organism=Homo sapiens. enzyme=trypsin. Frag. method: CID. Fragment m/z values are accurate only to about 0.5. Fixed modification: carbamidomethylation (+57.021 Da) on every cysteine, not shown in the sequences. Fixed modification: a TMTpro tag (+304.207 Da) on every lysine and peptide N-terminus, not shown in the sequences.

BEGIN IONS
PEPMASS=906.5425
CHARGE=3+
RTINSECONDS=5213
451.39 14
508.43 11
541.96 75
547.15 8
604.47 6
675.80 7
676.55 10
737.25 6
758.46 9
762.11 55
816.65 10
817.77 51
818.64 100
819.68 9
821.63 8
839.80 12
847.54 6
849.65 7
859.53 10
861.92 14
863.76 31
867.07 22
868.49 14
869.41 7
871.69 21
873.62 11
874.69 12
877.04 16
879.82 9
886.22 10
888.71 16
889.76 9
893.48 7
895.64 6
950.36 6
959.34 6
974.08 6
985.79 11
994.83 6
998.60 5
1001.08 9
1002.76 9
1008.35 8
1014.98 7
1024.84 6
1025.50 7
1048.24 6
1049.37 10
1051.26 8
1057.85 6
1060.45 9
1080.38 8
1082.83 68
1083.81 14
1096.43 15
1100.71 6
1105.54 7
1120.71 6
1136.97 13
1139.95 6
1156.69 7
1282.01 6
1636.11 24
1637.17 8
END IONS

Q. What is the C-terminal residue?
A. Lysine, i.e. K.

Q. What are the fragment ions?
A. y_1 at 451.39, y_2 at 508.43, y_6 at 888.71, y_7 at 985.79, y_8 at 1082.83, y_8++ at 541.96, b_5++ at 547.15, b_9++ at 762.11, b_10 at 1636.11, b_10++ at 818.64, b_11++ at 867.07, b_15++ at 1049.37, y_6-NH3 at 871.69, y_6 isotope at 889.76, y_8 isotope at 1083.81, b_10 isotope at 1637.17

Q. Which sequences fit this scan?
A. KGNAIDEADIPPPVAIGK, almost certain, 99%

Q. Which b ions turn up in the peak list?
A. b5, b9, b10, b11 and b15.